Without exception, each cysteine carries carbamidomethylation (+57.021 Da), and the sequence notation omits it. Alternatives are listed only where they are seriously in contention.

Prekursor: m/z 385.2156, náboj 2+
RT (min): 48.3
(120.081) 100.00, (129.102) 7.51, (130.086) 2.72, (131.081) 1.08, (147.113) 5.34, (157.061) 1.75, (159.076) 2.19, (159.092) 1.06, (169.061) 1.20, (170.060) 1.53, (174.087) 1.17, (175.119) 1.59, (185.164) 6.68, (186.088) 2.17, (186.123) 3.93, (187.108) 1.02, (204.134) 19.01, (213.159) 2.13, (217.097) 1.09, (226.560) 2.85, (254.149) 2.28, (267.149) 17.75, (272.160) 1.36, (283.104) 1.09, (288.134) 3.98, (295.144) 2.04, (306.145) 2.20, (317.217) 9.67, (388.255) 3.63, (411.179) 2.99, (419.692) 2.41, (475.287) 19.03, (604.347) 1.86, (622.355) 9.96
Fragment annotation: 120.08 [immonium F], 129.10 [y1-H2O], 130.09 [y1-NH3], 131.08 [internal-SA-CO], 147.11 [y1], 159.08 [internal-SA], 186.12 [y2-H2O], 187.11 [y2-NH3], 204.13 [y2], 254.15 [internal-SAL-H2O], 267.15 [a2], 272.16 [internal-SAL], 288.13 [internal-FSA-H2O], 295.14 [b2], 306.15 [internal-FSA], 317.22 [y3], 388.26 [y4], 475.29 [y5], 604.35 [y6-H2O], 622.36 [y6]
Best match: FFSALGK
Confidence in the match: confident
Lower-ranked matches: -
Elemental formula: C38H56N8O9; Error: -0.5 ppm; Share of listed intensity explained: 88%; Bond coverage: 6 of 6; Protein: Uncharacterized protein involved in exopolysaccharide biosynthesis (Ferpe_0101, H9U9S0); Protein positions: 542-548

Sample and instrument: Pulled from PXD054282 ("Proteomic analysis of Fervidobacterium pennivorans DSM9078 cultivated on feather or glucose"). The sample analysed here came from Fervidobacterium pennivorans DSM 9078. The sample: strain: DSM 9078; genome: CP003260. Proteins were cut into peptides with trypsin. These spectra were measured on Orbitrap Exploris 480.